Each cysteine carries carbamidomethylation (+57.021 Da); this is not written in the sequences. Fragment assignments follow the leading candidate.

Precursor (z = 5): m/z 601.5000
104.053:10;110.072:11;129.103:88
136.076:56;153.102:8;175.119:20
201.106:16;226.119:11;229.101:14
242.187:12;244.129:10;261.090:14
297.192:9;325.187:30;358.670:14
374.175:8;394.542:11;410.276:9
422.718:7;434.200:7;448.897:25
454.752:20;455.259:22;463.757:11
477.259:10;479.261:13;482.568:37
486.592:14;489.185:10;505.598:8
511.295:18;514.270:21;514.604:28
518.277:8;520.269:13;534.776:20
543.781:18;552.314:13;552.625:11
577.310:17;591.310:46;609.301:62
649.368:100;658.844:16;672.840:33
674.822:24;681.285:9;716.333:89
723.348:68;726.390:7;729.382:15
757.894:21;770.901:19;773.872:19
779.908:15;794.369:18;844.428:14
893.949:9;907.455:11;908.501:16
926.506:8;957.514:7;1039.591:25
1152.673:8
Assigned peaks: Imm-M 104.053, Imm-H 110.072, Imm-Y 136.076, y1 175.119, internal PM-CO 201.106, b2-H2O 226.119, internal PM 229.101, internal LK 242.187, b2 244.129, internal ME 261.090, y7²⁺ 358.670, internal MEL 374.175, b10³⁺ 394.542, y8²⁺ 422.718, y4 434.200, b11³⁺ 448.897, y9²⁺ 479.261, y13³⁺ 482.568, b12³⁺ 486.592, internal PMME 489.185, b9-NH3²⁺ 514.270, b13³⁺ 520.269, y10-H2O²⁺ 534.776, y10²⁺ 543.781, b14³⁺ 552.625, b10²⁺ 591.310, y11²⁺ 609.301, b11²⁺ 672.840, y12²⁺ 674.822, y7 716.333, y13²⁺ 723.348, b12²⁺ 729.382, b13-H2O²⁺ 770.901, y14²⁺ 773.872, b13²⁺ 779.908, y8 844.428, b15²⁺ 893.949, y9 957.514
ID: DKTLKICANHYITPMMELKPNAGSDR
Certainty: probable, 90%
Not ruled out: none in contention
Modifications: only the fixed ones
Elemental formula: C128H211N37O40S3
Theoretical neutral mass: 3002.4776 Da
Precursor error: -4.7 ppm
Bonds covered: 13 of 25
Protein match: Ran-specific GTPase-activating protein (RANBP1, P43487)
Residues: 93-118
Observed mass: 3002.464 Da

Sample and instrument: The sample was prepared from Homo sapiens. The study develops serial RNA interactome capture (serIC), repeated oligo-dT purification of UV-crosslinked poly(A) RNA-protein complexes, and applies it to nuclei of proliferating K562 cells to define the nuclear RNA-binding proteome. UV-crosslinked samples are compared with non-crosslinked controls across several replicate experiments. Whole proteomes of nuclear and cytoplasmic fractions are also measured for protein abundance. Experimental condition: strain: K562; material: cytoplasmic fraction; extract: total protein; method: nanoLC-MS/MS Q Exactive Plus, data-dependent; fraction: unfractionated. Cleaved with trypsin. Fragmentation type: HCD.